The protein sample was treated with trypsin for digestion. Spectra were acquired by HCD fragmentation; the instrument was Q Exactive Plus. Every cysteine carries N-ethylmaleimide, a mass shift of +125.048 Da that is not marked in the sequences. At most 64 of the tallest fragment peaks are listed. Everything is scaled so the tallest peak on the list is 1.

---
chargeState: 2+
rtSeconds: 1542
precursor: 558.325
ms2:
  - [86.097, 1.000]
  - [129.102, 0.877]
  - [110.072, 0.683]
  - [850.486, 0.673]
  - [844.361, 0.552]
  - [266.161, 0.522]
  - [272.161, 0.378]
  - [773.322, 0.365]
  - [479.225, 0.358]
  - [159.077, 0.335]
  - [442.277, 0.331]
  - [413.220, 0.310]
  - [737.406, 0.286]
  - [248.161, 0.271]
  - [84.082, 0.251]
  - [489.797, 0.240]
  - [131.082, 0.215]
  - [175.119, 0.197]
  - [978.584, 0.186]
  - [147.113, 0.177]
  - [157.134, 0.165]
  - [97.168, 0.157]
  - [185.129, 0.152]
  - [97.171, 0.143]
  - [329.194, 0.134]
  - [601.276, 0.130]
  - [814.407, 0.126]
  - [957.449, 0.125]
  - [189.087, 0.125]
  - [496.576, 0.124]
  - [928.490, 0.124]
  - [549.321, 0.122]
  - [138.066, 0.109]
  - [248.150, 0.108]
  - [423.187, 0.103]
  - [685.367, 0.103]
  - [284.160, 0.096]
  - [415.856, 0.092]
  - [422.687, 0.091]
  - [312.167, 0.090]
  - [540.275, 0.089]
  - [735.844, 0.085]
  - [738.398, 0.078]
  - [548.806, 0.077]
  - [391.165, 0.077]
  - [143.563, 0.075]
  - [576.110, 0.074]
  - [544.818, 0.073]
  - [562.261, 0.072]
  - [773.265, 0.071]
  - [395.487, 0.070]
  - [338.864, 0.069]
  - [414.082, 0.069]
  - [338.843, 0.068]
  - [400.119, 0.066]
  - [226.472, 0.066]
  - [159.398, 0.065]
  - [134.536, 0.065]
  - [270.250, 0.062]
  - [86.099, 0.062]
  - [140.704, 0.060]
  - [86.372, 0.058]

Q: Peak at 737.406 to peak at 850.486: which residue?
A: The gap equals 113.080 and corresponds to leucine or isoleucine (L/I), which has a residue mass of 113.084.

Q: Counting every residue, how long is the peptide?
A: A total of 10 residues.

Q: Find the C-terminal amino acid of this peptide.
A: The residue is lysine (K).

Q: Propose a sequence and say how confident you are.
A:
1) HKLSTSTLTK (99%)

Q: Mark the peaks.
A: 84.082 -> immonium K-17, 86.097 -> immonium L/I, 110.072 -> immonium H, 129.102 -> y1-18, 147.113 -> y1, 248.150 -> b2-18, 248.161 -> y2, 266.161 -> b2, 489.797 -> y9^2+, 549.321 -> y5, 737.406 -> y7, 850.486 -> y8, 978.584 -> y9